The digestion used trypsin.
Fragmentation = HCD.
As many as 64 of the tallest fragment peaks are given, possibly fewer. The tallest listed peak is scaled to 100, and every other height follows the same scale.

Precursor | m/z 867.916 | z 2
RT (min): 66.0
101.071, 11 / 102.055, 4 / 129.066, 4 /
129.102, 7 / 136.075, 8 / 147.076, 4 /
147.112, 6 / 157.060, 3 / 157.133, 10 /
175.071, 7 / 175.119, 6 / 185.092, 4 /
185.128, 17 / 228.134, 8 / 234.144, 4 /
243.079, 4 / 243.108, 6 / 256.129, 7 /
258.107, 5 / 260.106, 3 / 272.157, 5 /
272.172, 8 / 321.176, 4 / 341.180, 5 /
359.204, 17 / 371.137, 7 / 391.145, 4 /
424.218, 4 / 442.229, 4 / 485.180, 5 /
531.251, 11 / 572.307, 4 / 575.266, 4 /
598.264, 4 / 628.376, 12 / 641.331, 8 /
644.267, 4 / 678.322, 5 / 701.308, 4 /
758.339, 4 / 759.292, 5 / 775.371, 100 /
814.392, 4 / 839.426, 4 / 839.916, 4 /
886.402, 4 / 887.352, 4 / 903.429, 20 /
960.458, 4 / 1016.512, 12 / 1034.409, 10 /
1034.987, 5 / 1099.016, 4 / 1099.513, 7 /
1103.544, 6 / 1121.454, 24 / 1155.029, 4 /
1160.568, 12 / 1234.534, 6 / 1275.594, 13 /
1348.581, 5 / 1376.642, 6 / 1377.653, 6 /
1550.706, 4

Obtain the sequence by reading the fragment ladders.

Precursor m/z 867.916 at 2+ works out to 1733.817 Da neutral mass.

y series, reading in from the C-terminus, initial value water plus a proton (19.018):
y1 175.119: +156.101 = R
y2 272.172: +97.053 = P
y3 359.204: +87.032 = S
y5 531.251: +172.047 = a gap that fits D + G (order open)
y6 678.322: +147.071 = F
y7 775.371: +97.049 = P
y8 903.429: +128.058 = Q
y9 1016.512: +113.083 = L/I
y10 1103.544: +87.032 = S
y11 1160.568: +57.024 = G
y12 1275.594: +115.026 = D
y 1550.706: +275.112 = a gap that fits F + Q, or K + M(+15.99), or M(+15.99) + Q (order open)
What is left from the last y ion to MH+: 184.12 = a gap that fits A + L/I (order open)

b-ion series, N-terminus onward, starting at 1.007 (a proton):
b2 185.128: +184.121 = a gap that fits A + L/I (order open)
b3 272.157: +87.029 = S
b 575.266: +303.109 = an unread stretch
b 960.458: +385.192 = an unread stretch

Across the two ladders, b 272.157 to the complement of y 1275.594: 188.08 = a gap that fits G + M, or S + T (order open)

Result: <gap 184.121>S<gap 188.08>DGSLQPF<gap 172.047>SPR, incomplete where a mass is shown. L = Leu or Ile.

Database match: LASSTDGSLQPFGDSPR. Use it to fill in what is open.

184.121 Da is LA, whose residues add up to 184.121.
188.08 Da is ST, whose residues add up to 188.080.
172.047 Da is GD, whose residues add up to 172.048.
Peptide mass: 1733.822 Da (calculated).

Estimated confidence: 99%
What each peak is:
| m/z | ion |
|---|---|
| 101.071 | imm. Q |
| 147.076 | int(SS-CO) |
| 157.060 | int(SS-H2O) |
| 157.133 | a2 |
| 175.071 | int(SS) |
| 175.119 | y1 |
| 185.092 | int(SP) |
| 185.128 | b2 |
| 272.157 | b3 |
| 272.172 | y2 |
| 341.180 | b4-H2O |
| 359.204 | y3 |
| 391.145 | int(SSTD) |
| 442.229 | b5-H2O |
| 531.251 | y5 |
| 575.266 | b6 |
| 678.322 | y6 |
| 701.308 | b8-H2O |
| 758.339 | y7-NH3 |
| 775.371 | y7 |
| 814.392 | b9-H2O |
| 886.402 | y8-NH3 |
| 903.429 | y8 |
| 960.458 | b10 |
| 1016.512 | y9 |
| 1103.544 | y10 |
| 1160.568 | y11 |
| 1275.594 | y12 |
| 1550.706 | y15 |